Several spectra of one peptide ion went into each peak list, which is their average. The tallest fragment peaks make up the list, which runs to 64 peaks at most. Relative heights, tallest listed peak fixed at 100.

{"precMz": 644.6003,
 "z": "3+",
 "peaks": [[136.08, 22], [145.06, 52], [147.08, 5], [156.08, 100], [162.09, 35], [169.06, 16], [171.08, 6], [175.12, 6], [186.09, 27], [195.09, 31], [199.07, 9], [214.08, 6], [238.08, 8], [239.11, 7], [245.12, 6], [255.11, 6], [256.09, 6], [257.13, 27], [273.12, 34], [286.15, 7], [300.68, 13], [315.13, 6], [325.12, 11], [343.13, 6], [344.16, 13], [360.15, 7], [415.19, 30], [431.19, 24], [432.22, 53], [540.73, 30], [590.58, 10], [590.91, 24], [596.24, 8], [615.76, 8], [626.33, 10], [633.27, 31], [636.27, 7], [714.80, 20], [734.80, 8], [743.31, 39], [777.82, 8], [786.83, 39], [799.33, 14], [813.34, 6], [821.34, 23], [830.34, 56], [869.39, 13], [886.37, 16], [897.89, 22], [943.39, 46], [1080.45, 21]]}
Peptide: SGQSSGYGQHGSSSGHSSTH, probability 99%
Molecular formula: C75H110N28O33 | Share of listed intensity explained: 70% | From protein: Hornerin (HRNR, Q86YZ3) | Organism: Homo sapiens | Order taken from the database: S1-G2, G8-Q9, S13-H16
Matched peaks:
Imm-Y 136.08
b2 145.06
y1 156.08
GQ internal 186.09
HG internal 195.09
y2-18 239.11
a3 245.12
b3-18 255.11
b3-17 256.09
y2 257.13
b3 273.12
b4-17 343.13
y3 344.16
b4 360.15
y4 431.19
y11^2+ 540.73
y12-17^2+ 596.24
y13^2+ 633.27
y14^2+ 714.80
y15-17^2+ 734.80
y15^2+ 743.31
y16-18^2+ 777.82
y16^2+ 786.83
y8 799.33
y17-18^2+ 821.34
y17^2+ 830.34
y9 886.37
y10 943.39
y11 1080.45

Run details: The sample derives from Homo sapiens. Frag. method: HCD.